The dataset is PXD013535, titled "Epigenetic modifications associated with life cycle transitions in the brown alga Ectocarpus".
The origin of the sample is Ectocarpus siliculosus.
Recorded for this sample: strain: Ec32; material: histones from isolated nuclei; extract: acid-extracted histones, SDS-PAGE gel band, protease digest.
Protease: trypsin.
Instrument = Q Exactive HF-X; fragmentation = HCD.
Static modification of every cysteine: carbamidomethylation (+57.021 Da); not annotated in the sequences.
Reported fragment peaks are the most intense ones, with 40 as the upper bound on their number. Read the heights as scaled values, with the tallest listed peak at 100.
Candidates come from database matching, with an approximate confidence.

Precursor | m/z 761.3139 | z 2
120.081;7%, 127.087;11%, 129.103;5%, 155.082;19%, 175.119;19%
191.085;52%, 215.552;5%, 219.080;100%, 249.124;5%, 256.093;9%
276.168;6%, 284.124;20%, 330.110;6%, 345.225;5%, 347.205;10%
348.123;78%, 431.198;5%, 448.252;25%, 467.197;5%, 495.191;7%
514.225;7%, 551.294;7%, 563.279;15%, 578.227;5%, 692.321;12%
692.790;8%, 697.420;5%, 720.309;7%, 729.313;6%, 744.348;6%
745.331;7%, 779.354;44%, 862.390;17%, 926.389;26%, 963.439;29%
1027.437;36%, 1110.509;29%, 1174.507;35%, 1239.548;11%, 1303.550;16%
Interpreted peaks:
175.119: y1
276.168: y2
347.205: y3
448.252: y4
563.279: y5
692.321: y6
779.354: y7
926.389: y8
1027.437: y9
514.225: y9²⁺
1174.507: y10
1303.550: y11
219.080: b2
348.123: b3
495.191: b4
862.390: y8-CH4SO
963.439: y9-CH4SO
1110.509: y10-CH4SO
1239.548: y11-CH4SO
155.082: b2-CH4SO
284.124: b3-CH4SO
330.110: b3-H2O
578.227: b5-H2O
191.085: a2
467.197: a4
729.313: parent-CH4SO²⁺
249.124: internal FT
120.081: imm F
Best candidate: M(ox)AEFTM(ox)SEDTATR
Est. probability: 0.99
Calculated monoisotopic mass: 1520.6123 Da
Intensity explained: 89%
Backbone bonds with an ion: 11 of 12
Species: Ectocarpus siliculosus
Neutral mass: 1520.613 Da
Residues the ladder does not order: M1-A2